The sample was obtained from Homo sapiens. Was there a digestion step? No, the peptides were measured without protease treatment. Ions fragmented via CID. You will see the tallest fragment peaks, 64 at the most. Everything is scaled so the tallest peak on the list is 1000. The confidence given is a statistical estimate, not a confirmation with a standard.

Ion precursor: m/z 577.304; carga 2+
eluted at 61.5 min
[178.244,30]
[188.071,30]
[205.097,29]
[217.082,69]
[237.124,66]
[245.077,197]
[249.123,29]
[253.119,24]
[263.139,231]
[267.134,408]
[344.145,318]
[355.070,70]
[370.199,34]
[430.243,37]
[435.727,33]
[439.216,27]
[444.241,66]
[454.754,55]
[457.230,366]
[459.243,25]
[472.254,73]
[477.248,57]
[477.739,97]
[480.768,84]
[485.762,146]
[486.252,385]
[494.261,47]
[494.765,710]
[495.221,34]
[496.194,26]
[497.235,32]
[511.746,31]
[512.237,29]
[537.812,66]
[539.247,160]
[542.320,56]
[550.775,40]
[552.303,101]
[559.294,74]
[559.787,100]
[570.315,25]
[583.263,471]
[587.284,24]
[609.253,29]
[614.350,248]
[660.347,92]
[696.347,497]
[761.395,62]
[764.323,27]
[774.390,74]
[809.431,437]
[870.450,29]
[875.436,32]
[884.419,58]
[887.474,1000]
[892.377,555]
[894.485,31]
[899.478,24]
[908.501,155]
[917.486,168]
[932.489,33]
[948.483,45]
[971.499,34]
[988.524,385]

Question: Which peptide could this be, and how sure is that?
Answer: LRFNENITF [very strong, 99%]

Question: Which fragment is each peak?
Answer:
ion	m/z
y2-H2O	249.123
y2	267.134
b7-NH3(2+)	435.727
b7(2+)	444.241
b8-H2O(2+)	485.762
b8-NH3(2+)	486.252
y4	494.261
b8(2+)	494.765
b5	660.347
b6	774.390
b7-NH3	870.450
y7	884.419
b7	887.474
b8-NH3	971.499
b8	988.524

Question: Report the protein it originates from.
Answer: Uncharacterized protein KIAA0513 (KIAA0513, O60268), residues 352 to 360.

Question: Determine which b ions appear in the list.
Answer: b5, b6, b7 and b8.